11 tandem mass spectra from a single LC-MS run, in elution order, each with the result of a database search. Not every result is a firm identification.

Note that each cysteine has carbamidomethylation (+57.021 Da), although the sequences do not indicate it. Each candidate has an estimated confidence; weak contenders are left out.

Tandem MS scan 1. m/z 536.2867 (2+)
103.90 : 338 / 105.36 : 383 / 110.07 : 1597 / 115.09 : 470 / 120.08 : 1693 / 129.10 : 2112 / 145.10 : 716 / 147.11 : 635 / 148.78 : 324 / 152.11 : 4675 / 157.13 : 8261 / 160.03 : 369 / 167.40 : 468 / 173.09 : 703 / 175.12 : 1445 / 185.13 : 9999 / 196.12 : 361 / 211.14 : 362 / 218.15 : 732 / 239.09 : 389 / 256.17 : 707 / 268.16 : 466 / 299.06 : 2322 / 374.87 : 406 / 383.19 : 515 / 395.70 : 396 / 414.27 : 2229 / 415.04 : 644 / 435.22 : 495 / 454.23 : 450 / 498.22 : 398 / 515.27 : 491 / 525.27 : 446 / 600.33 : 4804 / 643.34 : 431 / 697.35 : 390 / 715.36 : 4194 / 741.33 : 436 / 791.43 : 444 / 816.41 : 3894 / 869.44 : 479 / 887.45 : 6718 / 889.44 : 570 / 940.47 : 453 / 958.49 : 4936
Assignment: IAATDGEK(+68.03)AK
Match confidence: very high, 99%
Mods: crotonylation on K8; Theoretical neutral mass: 1070.5608 Da; Intensity explained: 73%; Cleavages seen: 8 of 9; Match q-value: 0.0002; Protein match: Polyribonucleotide nucleotidyltransferase (pnp, Q8X9M3); Taxon: Escherichia coli
Fragment assignments: 185.13 b2, 157.13 a2, 887.45 y8, 958.49 y9, 600.33 y5, 715.36 y6, 816.41 y7, 414.27 y3, 129.10 y1-H2O, 218.15 y2, 145.10 internal AT-CO, 256.17 b3, 173.09 internal AT, 147.11 y1, 383.19 internal GEK(+68.03), 435.22 y8-H2O^2, 869.44 y8-H2O, 268.16 internal K(+68.03)A, 940.47 y9-H2O, 454.23 b5-H2O, 697.35 y6-H2O

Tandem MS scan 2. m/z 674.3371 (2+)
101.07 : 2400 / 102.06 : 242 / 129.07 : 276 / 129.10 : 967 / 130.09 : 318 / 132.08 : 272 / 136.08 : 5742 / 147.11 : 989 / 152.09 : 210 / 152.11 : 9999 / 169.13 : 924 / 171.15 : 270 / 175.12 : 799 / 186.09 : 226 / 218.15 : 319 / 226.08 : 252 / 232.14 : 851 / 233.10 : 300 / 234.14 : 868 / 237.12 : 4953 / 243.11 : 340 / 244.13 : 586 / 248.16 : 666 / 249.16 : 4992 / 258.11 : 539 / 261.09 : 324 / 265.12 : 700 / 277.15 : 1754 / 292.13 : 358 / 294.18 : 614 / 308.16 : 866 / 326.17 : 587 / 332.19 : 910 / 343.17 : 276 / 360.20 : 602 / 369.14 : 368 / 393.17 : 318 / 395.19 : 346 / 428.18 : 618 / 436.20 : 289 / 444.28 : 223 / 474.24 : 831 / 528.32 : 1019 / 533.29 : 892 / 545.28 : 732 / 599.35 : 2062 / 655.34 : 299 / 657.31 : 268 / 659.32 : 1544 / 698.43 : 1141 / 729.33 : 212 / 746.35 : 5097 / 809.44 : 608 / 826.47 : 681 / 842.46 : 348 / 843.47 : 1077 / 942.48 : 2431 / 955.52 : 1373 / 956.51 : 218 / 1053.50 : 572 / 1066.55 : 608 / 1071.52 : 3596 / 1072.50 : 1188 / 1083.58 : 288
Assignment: YLEK(+68.03)SNANQGR
Match confidence: very high, 99%
Mods: crotonylation on K4; Theoretical neutral mass: 1346.6579 Da; Intensity explained: 46%; Cleavages seen: 9 of 10; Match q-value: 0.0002; Protein match: Dual-specificity RNA methyltransferase RlmN (rlmN, Q8XAA4); Taxon: Escherichia coli
Fragment assignments: 136.08 imm. Y, 746.35 y7, 249.16 a2, 1071.52 y9, 942.48 y8, 101.07 imm. Q, 277.15 b2, 659.32 y6, 308.16 internal EK(+68.03)-H2O, 232.14 y2, 474.24 y4, 175.12 y1, 545.28 y5, 360.20 y3, 326.17 internal EK(+68.03), 1053.50 y9-H2O, 243.11 internal NQ, 102.06 imm. E, 186.09 internal NA, 729.33 y7-NH3

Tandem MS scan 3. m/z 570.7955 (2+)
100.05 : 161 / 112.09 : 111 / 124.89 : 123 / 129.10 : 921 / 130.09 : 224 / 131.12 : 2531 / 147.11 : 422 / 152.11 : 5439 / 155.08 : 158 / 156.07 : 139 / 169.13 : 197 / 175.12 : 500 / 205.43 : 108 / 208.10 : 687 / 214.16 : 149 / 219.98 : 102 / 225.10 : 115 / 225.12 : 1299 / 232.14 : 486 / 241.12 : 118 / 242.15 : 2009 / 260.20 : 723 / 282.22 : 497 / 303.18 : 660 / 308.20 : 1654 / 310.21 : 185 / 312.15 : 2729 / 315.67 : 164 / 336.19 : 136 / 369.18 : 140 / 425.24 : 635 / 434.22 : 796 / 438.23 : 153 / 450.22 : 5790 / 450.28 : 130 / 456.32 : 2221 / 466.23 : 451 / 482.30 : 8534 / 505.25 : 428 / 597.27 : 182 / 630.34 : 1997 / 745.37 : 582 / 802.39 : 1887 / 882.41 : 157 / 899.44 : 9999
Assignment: IQPGDK(+68.03)MAGR
Match confidence: very high, 99%
Mods: crotonylation on K6; Theoretical neutral mass: 1139.5757 Da; Intensity explained: 54%; Cleavages seen: 8 of 9; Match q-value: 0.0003; Protein match: DNA-directed RNA polymerase subunit beta (rpoB, P0A8V4); Taxon: Escherichia coli
Fragment assignments: 899.44 y8, 450.22 y8^2, 312.15 internal DK(+68.03), 242.15 b2, 630.34 y5, 802.39 y7, 225.12 b2-NH3, 434.22 y4, 303.18 y3, 745.37 y6, 175.12 y1, 232.14 y2, 466.23 internal PGDK(+68.03), 505.25 y9-H2O^2, 597.27 internal PGDK(+68.03)M, 315.67 y5^2, 155.08 internal PG, 882.41 y8-NH3, 214.16 a2, 369.18 internal GDK(+68.03), 112.09 imm. R-NH3

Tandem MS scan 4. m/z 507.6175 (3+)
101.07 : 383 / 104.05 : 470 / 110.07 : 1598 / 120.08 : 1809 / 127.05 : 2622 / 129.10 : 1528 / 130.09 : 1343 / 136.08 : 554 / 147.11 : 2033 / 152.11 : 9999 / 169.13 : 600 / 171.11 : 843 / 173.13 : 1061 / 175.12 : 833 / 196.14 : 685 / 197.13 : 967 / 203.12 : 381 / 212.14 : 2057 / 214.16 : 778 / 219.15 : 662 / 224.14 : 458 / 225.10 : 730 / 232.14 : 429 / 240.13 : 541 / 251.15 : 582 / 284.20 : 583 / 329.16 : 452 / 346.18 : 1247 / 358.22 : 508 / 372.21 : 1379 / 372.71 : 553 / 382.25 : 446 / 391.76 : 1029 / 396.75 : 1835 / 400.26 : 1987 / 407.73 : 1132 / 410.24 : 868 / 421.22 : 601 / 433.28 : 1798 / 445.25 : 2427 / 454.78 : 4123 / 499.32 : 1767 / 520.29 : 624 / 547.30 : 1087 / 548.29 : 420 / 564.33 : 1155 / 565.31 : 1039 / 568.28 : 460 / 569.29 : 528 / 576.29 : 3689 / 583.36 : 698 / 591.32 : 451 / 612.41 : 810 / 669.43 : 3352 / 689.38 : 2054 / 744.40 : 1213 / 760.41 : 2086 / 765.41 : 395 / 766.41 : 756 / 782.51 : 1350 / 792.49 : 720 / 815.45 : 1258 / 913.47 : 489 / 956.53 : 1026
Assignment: QLVSHK(+68.03)AIMVNGR
Match confidence: very high, 99%
Mods: crotonylation on K6; Theoretical neutral mass: 1519.8293 Da; Intensity explained: 33%; Cleavages seen: 9 of 12; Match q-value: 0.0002; Protein match: Small ribosomal subunit protein uS4 (rpsD, P0A7W0); Taxon: Escherichia coli
Fragment assignments: 576.29 y5, 445.25 y4, 760.41 y7, 689.38 y6, 110.07 imm. H, 372.21 b6-H2O^2, 815.45 b7-NH3, 346.18 y3, 744.40 b6-NH3, 407.73 b7-H2O^2, 547.30 y9^2, 565.31 b5, 956.53 y8, 410.24 b4-H2O, 175.12 y1, 214.16 a2, 421.22 internal SHK(+68.03), 372.71 b6-NH3^2, 104.05 imm. M, 224.14 b2-H2O, 329.16 y3-NH3, 232.14 y2, 101.07 a1

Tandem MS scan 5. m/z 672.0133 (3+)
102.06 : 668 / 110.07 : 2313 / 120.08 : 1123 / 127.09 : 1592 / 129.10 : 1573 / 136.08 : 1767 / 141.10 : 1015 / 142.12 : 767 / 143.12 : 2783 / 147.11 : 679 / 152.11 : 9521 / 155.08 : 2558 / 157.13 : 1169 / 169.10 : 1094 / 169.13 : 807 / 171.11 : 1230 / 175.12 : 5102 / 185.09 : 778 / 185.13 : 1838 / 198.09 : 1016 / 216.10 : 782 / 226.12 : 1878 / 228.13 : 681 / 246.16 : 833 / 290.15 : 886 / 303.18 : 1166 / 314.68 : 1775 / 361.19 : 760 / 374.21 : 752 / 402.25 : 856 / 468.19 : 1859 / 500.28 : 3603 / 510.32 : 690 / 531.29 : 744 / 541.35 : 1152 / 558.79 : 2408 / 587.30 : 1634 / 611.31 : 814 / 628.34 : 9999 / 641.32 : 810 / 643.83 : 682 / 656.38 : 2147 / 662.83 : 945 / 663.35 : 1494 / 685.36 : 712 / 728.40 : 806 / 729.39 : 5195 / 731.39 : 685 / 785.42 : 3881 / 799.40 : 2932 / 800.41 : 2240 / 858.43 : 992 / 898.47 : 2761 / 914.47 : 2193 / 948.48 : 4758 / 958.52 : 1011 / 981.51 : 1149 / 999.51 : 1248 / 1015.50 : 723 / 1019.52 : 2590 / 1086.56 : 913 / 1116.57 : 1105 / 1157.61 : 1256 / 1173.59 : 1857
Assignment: KPK(+68.03)DFDVTTNATPEQVR
Match confidence: high, 95%
Could also be: K(+68.03)PKDFDVTTNATPEQVR [very low, 5%]
Mods: crotonylation on K3; Theoretical neutral mass: 2013.0167 Da; Intensity explained: 35%; Cleavages seen: 9 of 16; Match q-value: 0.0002; Protein match: Poly(A) polymerase I (pcnB, P0ABF3); Taxon: Escherichia coli
Fragment assignments for the leading candidate: 628.34 y5, 729.39 y6, 175.12 y1, 799.40 b6, 898.47 b7, 558.79 y10^2, 914.47 y8, 314.68 y5^2, 999.51 b8, 981.51 b8-H2O, 120.08 imm. F, 1116.57 y10, 402.25 y3, 611.31 y5-NH3, 531.29 y4, 1015.50 y9, 102.06 imm. E

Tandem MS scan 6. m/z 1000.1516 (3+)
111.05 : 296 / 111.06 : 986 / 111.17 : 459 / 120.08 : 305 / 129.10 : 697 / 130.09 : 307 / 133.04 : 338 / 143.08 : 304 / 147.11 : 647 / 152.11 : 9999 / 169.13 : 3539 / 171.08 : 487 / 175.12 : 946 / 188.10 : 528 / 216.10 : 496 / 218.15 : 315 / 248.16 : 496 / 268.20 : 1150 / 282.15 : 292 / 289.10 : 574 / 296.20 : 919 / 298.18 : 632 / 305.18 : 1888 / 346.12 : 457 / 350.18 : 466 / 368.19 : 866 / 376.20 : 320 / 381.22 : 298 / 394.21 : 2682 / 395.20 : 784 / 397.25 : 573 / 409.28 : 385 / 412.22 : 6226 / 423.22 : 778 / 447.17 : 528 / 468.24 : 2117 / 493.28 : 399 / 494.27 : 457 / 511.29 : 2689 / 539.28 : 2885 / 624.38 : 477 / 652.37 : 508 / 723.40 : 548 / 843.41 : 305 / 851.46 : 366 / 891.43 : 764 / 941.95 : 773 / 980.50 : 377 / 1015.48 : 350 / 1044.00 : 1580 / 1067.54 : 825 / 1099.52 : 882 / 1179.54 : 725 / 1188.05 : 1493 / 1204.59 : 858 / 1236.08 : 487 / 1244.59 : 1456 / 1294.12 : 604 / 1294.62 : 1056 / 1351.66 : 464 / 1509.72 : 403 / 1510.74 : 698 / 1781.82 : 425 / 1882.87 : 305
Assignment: NTK(+68.03)VICQGFTGSQGTFHSEQAIAYGTK
Match confidence: very high, 99%
Mods: crotonylation on K3; Theoretical neutral mass: 2997.4291 Da; Intensity explained: 68%; Cleavages seen: 21 of 26; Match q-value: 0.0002; Protein match: Succinate--CoA ligase [ADP-forming] subunit alpha (sucD, P0AGF1); Taxon: Escherichia coli
Fragment assignments: 412.22 b3, 539.28 y5, 511.29 b4, 394.21 b3-H2O, 468.24 y4, 305.18 y3, 1044.00 y20^2, 1188.05 y22^2, 1244.59 y23^2, 268.20 internal K(+68.03)V-CO, 1294.62 y24^2 isotope, 296.20 internal K(+68.03)V, 1099.52 b9-NH3, 1204.59 y11, 1067.54 y10, 395.20 b3-NH3, 941.95 y18^2, 891.43 y17^2, 1179.54 y22-NH3^2, 1510.74 y14 isotope, 129.10 y1-H2O, 147.11 y1, 298.18 internal TK(+68.03), 1294.12 y24^2, 289.10 internal CQ, 397.25 internal TK(+68.03)V, 723.40 y7, 188.10 a2, 652.37 y6, 216.10 b2, 248.16 y2, 1236.08 y23-NH3^2, 624.38 b5, 1351.66 y12, 494.27 b4-NH3, 346.12 internal CQG, 1781.82 y17, 1509.72 y14, 493.28 b4-H2O, 409.28 internal K(+68.03)VI, 980.50 y9, 851.46 y8, 1015.48 y19^2, 133.04 imm. C(cam), 130.09 y1-NH3, 1882.87 y18, 120.08 imm. F

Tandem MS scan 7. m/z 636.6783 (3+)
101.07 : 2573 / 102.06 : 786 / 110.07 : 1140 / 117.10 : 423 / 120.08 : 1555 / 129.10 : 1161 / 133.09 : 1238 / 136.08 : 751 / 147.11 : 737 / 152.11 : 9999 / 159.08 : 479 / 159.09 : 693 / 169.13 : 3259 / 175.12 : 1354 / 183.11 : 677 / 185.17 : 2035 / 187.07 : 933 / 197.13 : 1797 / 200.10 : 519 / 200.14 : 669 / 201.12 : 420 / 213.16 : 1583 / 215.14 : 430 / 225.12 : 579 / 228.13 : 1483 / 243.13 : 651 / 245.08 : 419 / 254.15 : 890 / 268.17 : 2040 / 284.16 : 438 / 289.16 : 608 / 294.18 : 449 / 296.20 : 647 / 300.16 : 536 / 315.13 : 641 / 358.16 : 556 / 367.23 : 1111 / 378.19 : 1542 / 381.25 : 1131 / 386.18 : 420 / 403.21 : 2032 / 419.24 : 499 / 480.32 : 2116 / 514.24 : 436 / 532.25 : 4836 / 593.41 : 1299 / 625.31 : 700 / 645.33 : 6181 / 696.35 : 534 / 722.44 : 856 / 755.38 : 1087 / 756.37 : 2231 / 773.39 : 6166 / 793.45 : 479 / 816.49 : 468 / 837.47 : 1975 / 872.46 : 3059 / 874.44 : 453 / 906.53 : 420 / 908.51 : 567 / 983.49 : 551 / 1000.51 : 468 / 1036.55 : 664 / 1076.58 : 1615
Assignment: LVAK(+68.03)LEDAQVQLENNR
Match confidence: very high, 99%
Mods: crotonylation on K4; Theoretical neutral mass: 1907.0112 Da; Intensity explained: 63%; Cleavages seen: 13 of 15; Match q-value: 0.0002; Protein match: Endoribonuclease YicC (yicC, P23839); Taxon: Escherichia coli
Fragment assignments: 645.33 y5, 773.39 y6, 532.25 y4, 872.46 y7, 101.07 imm. Q, 756.37 y6-NH3, 480.32 b4, 268.17 internal AK(+68.03), 185.17 a2, 403.21 y3, 837.47 b7, 213.16 b2, 378.19 y6-H2O^2, 228.13 internal QV, 175.12 y1, 593.41 b5, 381.25 internal AK(+68.03)L, 367.23 internal VAK(+68.03), 755.38 y6-H2O, 187.07 internal DA, 722.44 b6, 102.06 imm. E, 200.14 internal QV-CO, 243.13 internal LE, 315.13 internal DAQ, 289.16 y2, 225.12 internal LE-H2O, 908.51 b8, 358.16 internal LED, 983.49 y8-NH3, 200.10 internal AQ, 419.24 b7^2, 159.08 internal DA-CO, 514.24 y4-H2O, 215.14 internal LE-CO, 386.18 y3-NH3, 245.08 internal ED

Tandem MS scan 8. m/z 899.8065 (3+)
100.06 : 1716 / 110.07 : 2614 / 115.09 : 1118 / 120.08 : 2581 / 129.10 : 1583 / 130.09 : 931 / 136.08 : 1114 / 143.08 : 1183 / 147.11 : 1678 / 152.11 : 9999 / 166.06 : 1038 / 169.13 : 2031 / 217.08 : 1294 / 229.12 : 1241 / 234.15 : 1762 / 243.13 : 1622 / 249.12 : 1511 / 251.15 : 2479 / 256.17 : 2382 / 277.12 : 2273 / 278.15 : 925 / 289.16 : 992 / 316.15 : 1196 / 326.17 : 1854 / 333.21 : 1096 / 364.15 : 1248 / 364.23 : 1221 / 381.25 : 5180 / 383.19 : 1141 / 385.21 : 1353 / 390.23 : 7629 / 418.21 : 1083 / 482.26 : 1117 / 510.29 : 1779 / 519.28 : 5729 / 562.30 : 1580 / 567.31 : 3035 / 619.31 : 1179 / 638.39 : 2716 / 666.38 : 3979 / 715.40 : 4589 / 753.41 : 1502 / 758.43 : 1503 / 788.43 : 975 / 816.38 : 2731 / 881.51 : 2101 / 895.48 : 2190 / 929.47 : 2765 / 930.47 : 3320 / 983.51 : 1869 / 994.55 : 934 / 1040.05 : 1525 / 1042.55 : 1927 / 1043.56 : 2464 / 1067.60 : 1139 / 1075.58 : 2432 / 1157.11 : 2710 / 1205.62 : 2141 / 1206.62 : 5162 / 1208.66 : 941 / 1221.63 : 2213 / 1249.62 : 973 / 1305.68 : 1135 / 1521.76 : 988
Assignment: AAIEYAIANDRDSVTLVHK(+68.03)GNIMK
Match confidence: very high, 99%
Mods: crotonylation on K19; Theoretical neutral mass: 2696.3956 Da; Intensity explained: 25%; Cleavages seen: 12 of 23; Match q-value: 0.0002; Protein match: Isocitrate dehydrogenase [NADP] (icd, P08200); Taxon: Escherichia coli
Fragment assignments: 1157.11 y20^2, 110.07 imm. H, 1075.58 y19^2, 256.17 b3, 1221.63 y21^2, 895.48 y7, 983.51 y17^2, 147.11 y1, 129.10 y1-H2O, 562.30 y5, 1040.05 y18^2, 758.43 y6, 385.21 b4, 364.15 internal EYA, 143.08 b2, 619.31 b6, 115.09 a2, 136.08 imm. Y, 994.55 y8, 130.09 y1-NH3, 278.15 y2

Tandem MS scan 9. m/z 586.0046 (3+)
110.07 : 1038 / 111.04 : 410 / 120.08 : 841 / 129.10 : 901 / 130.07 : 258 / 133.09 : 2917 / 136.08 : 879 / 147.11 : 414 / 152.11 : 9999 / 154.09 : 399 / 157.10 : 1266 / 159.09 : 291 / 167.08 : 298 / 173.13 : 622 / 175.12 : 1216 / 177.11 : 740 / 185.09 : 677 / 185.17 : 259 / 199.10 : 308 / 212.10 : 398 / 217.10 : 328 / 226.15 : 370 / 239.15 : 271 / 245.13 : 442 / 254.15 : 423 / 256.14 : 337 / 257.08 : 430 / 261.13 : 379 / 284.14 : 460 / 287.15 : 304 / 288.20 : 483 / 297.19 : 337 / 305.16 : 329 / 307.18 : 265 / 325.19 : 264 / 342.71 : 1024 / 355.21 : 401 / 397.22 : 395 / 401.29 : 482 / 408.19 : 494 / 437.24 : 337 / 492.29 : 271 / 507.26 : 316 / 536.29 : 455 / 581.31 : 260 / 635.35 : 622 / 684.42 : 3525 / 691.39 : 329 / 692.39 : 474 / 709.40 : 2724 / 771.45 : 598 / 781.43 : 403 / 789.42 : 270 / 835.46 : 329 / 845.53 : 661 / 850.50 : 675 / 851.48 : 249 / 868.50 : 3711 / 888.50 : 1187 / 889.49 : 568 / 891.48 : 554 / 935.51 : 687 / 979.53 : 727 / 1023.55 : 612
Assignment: KPFYVGK(+68.03)PSPWIIR
Match confidence: very high, 99%
Mods: crotonylation on K7; Theoretical neutral mass: 1754.9872 Da; Intensity explained: 36%; Cleavages seen: 10 of 13; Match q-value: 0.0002; Protein match: Ribonucleotide monophosphatase NagD (nagD, P0AF25); Taxon: Escherichia coli
Fragment assignments: 868.50 y7, 684.42 y5, 175.12 y1, 888.50 b7, 342.71 y5^2, 136.08 imm. Y, 120.08 imm. F, 850.50 y7-H2O, 635.35 b5, 771.45 y6, 408.19 internal PFY, 288.20 y2, 401.29 y3, 692.39 y11^2, 536.29 b4, 355.21 b3-H2O, 397.22 internal PWI, 226.15 b2, 507.26 internal PFYV, 159.09 imm. W, 581.31 internal PSPWI, 851.48 y7-NH3

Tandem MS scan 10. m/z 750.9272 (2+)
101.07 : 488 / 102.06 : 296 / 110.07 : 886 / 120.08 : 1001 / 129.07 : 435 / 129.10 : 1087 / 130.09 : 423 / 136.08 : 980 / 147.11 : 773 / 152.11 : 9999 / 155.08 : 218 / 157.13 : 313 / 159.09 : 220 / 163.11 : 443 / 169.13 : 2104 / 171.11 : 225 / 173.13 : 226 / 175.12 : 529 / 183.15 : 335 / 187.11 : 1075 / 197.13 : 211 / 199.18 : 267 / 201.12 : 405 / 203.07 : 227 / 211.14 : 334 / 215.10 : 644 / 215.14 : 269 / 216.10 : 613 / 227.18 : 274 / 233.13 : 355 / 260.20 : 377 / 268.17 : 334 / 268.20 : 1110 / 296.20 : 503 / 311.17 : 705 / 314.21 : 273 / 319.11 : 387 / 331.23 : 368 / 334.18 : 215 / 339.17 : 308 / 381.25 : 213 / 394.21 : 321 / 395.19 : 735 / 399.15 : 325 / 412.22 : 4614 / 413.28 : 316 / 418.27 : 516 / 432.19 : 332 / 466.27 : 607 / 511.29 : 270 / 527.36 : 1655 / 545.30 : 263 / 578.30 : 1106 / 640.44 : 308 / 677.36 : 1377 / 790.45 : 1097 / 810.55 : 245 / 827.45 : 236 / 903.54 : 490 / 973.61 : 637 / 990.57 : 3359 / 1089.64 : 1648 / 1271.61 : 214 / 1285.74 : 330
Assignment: TNK(+68.03)VSLIVCSALK
Match confidence: very high, 99%
Mods: crotonylation on K3; Theoretical neutral mass: 1499.8382 Da; Intensity explained: 40%; Cleavages seen: 11 of 12; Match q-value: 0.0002; Protein match: Thermoresistant gluconokinase (gntK, P46859); Taxon: Escherichia coli
Fragment assignments: 412.22 b3, 990.57 y9, 1089.64 y10, 677.36 y6, 578.30 y5, 790.45 y7, 129.10 y1-H2O, 147.11 y1, 395.19 b3-NH3, 216.10 b2, 418.27 y4, 903.54 y8, 130.09 y1-NH3, 319.11 internal CSA, 260.20 y2, 331.23 y3, 432.19 internal CSAL, 1285.74 y11, 394.21 b3-H2O, 413.28 internal VSLI, 314.21 y3-NH3, 511.29 b4

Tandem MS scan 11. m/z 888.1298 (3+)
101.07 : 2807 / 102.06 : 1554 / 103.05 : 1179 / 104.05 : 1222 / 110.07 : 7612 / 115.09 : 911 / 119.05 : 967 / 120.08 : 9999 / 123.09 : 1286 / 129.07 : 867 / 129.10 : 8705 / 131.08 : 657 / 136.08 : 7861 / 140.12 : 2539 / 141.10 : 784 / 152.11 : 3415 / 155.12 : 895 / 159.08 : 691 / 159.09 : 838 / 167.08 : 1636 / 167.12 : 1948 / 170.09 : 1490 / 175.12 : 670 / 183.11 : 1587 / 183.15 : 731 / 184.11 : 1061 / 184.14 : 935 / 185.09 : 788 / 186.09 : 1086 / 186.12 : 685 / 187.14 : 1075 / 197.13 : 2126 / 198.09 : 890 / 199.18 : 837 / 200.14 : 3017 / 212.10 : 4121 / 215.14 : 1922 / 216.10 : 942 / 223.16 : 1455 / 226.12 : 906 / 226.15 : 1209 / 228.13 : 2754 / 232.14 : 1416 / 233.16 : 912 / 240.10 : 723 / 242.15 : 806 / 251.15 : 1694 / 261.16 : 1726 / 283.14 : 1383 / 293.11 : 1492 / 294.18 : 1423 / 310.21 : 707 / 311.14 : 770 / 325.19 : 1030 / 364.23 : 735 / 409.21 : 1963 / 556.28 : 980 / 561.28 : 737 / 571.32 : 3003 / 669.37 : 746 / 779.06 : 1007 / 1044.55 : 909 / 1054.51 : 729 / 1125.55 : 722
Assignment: LTLPK(+68.03)DFLWGGAVAAHQVEGGWNK
Match confidence: low, 60%
Fragment assignments: 120.08 imm. F, 129.10 y1-H2O, 110.07 imm. H, 101.07 imm. Q, 228.13 internal GAV, 197.13 b2-H2O, 409.21 internal PK(+68.03)D, 215.14 b2, 261.16 y2, 102.06 imm. E, 186.09 internal GGA, 187.14 a2, 779.06 y21^3, 556.28 internal PK(+68.03)DF, 159.09 imm. W, 242.15 internal AVA, 669.37 internal PK(+68.03)DFL, 561.28 y5, 1054.51 y9, 1125.55 y10, 310.21 b3-H2O, 131.08 y2^2

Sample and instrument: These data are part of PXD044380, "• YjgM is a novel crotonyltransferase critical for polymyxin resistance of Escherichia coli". Biological source: Escherichia coli. The study asks whether lysine crotonylation occurs in Escherichia coli and how the crotonyltransferase YjgM affects polymyxin resistance through crotonylation of PmrA. Crotonylated peptides were enriched from whole-cell protein digests and analysed by LC-MS/MS. Only one wild-type run is deposited here. Sample details: material: whole-cell protein; genotype: wild type; extract: crotonyl-lysine peptide enrichment. Digestion enzyme: trypsin. The mass spectrometer used was Q Exactive, with HCD as the fragmentation method.